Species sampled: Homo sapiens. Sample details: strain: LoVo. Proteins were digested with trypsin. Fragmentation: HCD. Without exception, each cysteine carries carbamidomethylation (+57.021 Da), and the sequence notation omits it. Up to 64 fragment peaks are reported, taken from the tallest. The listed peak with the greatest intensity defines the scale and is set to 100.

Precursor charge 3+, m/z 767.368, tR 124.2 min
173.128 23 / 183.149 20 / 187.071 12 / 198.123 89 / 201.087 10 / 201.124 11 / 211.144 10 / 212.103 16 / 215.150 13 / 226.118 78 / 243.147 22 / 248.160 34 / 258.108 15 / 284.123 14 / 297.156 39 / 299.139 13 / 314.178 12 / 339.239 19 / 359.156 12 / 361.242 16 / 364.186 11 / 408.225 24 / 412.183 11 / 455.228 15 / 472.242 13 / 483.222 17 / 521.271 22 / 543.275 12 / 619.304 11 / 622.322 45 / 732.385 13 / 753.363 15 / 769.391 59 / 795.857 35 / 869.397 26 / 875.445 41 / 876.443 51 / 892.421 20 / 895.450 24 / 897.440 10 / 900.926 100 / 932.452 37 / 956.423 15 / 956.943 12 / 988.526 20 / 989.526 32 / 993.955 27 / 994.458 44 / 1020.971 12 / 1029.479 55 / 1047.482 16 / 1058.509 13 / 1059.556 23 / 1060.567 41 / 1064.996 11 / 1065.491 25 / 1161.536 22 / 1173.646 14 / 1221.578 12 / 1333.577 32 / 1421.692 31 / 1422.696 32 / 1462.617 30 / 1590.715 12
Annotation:
y2: 248.160
y3: 361.242
y4: 521.271
y5: 622.322
y6: 769.391
y7: 932.452
y8: 1047.482
y9: 1161.536
y11: 1333.577
y12: 1462.617
y13: 1590.715
y13^2+: 795.857
y15^2+: 900.926
y17^2+: 993.955
y18^2+: 1029.479
y19^2+: 1064.996
b2: 243.147
b3: 314.178
y15-17^2+: 892.421
y16-17^2+: 956.943
y18-17^2+: 1020.971
b2-17: 226.118
b3-17: 297.156
b5-17: 483.222
a2: 215.150
int PI-28: 183.149
int GE: 187.071
int PI: 211.144
int AGE: 258.108
int GEP: 284.123
int PIK: 339.239
int YFT: 412.183
y17^2+ M+1: 994.458
y19^2+ M+1: 1065.491
First choice: [+43.0058]-KAAGEPIKEGDNDYFTCITK 0.99
Calculated mass: 2299.0791 Da | Share of listed intensity explained: 59% | Backbone bonds with an ion: 15 of 19 | Protein: DnaJ homolog subfamily C member 2 (DNAJC2, Q99543) | Organism: Homo sapiens | Observed mass: 2299.082 Da